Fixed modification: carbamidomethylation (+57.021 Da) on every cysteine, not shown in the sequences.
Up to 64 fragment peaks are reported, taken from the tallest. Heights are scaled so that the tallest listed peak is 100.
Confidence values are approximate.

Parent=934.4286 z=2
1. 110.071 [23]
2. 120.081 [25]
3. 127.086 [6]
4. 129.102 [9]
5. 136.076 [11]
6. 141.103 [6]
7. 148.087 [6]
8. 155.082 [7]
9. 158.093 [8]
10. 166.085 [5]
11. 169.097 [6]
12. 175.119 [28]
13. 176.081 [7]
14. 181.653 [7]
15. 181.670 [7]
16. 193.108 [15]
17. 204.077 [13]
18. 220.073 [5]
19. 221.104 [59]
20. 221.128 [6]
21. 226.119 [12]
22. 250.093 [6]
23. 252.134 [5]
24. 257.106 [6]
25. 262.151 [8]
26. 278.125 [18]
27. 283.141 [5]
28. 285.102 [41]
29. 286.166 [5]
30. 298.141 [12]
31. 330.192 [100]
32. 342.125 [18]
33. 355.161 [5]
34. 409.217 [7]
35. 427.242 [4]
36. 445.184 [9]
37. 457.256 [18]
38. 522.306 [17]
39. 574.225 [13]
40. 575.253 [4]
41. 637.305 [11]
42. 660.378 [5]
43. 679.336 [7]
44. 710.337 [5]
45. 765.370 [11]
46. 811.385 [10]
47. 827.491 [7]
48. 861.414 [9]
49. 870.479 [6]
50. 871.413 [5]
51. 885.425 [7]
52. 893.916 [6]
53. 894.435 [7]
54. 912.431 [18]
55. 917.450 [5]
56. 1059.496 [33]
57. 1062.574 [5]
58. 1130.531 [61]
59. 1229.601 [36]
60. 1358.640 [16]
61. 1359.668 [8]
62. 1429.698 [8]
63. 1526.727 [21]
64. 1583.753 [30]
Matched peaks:
175.119: y1
262.151: y2
409.217: y3
522.306: y4
811.385: y6
912.431: y7
1059.496: y8
1130.531: y9
1229.601: y10
1358.640: y11
1429.698: y12
1526.727: y13
1583.753: y14
285.102: b2
342.125: b3
158.093: y1-NH3
221.104: b2-CH4SO
278.125: b3-CH4SO
257.106: a2
127.086: int. GP-CO
141.103: int. PA-CO
155.082: int. GP
169.097: int. PA
226.119: int. GPA
298.141: int. PAE
355.161: int. GPAE
110.071: H immonium
120.081: F immonium
Proposed sequence: M[+15.9949]HGPAEVAFTCELFSR
Confidence: firm, 99%
Mods: oxidation on M1 | Molecular formula: C81H122N22O25S2 | Calculated monoisotopic mass: 1866.8393 Da | Mass error: +1.8 ppm | Explained intensity: 60% | Bonds covered: 13 of 15 | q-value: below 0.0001 | Protein match: Malate synthase G (glcB, P9WK17) | Location: 400-415 | Measured neutral mass: 1866.843 Da | Order not fixed by the main ion series: M1-H2, C11-E12

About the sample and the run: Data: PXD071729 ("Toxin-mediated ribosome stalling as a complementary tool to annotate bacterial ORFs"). Sample organism: Mycobacterium tuberculosis H37Rv. Protein cleavage by trypsin. Instrument of acquisition: Orbitrap Eclipse.